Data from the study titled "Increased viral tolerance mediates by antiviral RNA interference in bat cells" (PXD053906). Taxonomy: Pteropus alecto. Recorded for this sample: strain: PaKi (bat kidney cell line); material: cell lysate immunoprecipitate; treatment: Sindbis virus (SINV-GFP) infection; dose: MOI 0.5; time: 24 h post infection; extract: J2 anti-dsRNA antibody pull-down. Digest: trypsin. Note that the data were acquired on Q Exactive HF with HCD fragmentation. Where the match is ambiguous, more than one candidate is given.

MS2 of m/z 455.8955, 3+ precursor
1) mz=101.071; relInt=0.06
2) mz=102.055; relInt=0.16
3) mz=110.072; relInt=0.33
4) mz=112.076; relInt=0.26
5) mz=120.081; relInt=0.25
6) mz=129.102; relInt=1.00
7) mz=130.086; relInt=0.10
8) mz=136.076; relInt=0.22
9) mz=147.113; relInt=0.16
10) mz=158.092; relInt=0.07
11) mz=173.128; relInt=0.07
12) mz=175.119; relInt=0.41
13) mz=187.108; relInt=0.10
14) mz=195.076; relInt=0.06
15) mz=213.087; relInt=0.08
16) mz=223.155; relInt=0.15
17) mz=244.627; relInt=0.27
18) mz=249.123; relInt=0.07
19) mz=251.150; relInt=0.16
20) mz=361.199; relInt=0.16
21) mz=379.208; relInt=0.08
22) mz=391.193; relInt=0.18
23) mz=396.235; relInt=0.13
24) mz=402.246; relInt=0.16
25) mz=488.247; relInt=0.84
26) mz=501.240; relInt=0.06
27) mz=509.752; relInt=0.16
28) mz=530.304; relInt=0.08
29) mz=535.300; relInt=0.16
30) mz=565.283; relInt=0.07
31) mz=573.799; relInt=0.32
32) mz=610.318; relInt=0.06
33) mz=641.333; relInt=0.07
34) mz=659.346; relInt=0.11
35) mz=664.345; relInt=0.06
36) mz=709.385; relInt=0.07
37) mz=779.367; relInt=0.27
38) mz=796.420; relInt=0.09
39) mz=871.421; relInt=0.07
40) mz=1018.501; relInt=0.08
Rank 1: HIQK[Formyl]EDVPSER (prob. 90%)
Chemical formula: C57H92N18O21; Matched intensity: 46%; Backbone bonds with an ion: 8 of 10; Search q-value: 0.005; Protein match: Alpha-S1-casein (CSN1S1, P02662); Residues: 95-105; Species: Bos taurus; Residues the ladder does not order: H1-I2, S9-E10
Peak assignments: [(175.119, "y1"), (391.193, "y3"), (488.247, "y4"), (244.627, "y4(2+)"), (251.150, "b2"), (379.208, "b3"), (535.300, "b4"), (664.345, "b5"), (779.367, "b6"), (158.092, "y1-17"), (361.199, "b3-18"), (223.155, "a2"), (101.071, "Q immonium"), (102.055, "E immonium"), (110.072, "H immonium")]